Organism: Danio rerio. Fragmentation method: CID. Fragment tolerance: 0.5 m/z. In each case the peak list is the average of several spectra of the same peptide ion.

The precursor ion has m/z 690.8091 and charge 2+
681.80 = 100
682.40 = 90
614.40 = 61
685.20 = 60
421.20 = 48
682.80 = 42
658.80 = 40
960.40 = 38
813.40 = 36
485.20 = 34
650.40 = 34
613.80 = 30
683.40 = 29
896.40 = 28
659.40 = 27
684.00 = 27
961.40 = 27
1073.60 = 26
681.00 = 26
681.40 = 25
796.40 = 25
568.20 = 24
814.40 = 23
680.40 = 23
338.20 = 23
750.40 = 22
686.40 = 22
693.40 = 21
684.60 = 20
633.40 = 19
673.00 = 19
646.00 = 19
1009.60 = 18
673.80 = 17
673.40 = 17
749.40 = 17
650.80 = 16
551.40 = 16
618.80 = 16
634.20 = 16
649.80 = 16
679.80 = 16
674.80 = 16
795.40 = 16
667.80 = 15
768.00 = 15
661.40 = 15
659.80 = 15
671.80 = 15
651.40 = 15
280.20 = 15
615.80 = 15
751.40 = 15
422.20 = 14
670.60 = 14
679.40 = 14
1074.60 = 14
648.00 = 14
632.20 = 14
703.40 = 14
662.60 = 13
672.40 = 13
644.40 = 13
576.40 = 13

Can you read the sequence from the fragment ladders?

The precursor at m/z 690.8091 with charge 2+ has a neutral mass of 1379.604 Da.

Series: y; read from: C-terminus; start: water plus a proton (19.018):
y2 338.20: +319.18 = maybe R + Y; order not shown
y3 485.20: +147.00 = tentatively F, or M(+15.99)
y4 614.40: +129.20 = E
y5 685.20: +70.80 = A
y6 813.40: +128.20 = K/Q
y7 960.40: +147.00 = tentatively F, or M(+15.99)
y8 1073.60: +113.20 = L/I
Beyond the last y ion, up to the whole peptide (MH+): 307.01 = a stretch of undetermined residues

b ladder, read from the N-terminal end, beginning with a proton (1.007):
b ion 421.20: +420.19 = a stretch of undetermined residues
b ion 568.20: +147.00 = tentatively F, or M(+15.99)
b ion 896.40: +328.20 = a stretch of undetermined residues
Last b ion to MH+ minus water: 466.20 = a stretch of undetermined residues

So far the sequence reads [307.01]L[147.00](K/Q)AE[147.00][319.18], with masses in place of the unread parts. L is written for L/I.

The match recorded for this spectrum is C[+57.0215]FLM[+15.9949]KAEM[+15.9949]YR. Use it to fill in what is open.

Gap 307.01 -> C[+57.0215]F (307.099)
Gap 147.00 -> M[+15.9949] (147.035)
Gap 147.00 -> M[+15.9949] (147.035)
Gap 319.18 -> YR (319.164)
Calculated mass 1379.604 Da; observed 1379.604 Da.

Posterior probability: 99%
Peak assignments: a2 = 280.20; y2 = 338.20; b3 = 421.20; b3 iso1 = 422.20; y3 = 485.20; b4 = 568.20; y4 = 614.40; precursor-H2O 2+ = 681.80; y5 = 685.20; b6-H2O = 749.40; y6-H2O = 795.40; y6-NH3 = 796.40; y6 = 813.40; y6 iso1 = 814.40; b7 = 896.40; y7 = 960.40; y7 iso1 = 961.40; y8 = 1073.60; y8 iso1 = 1074.60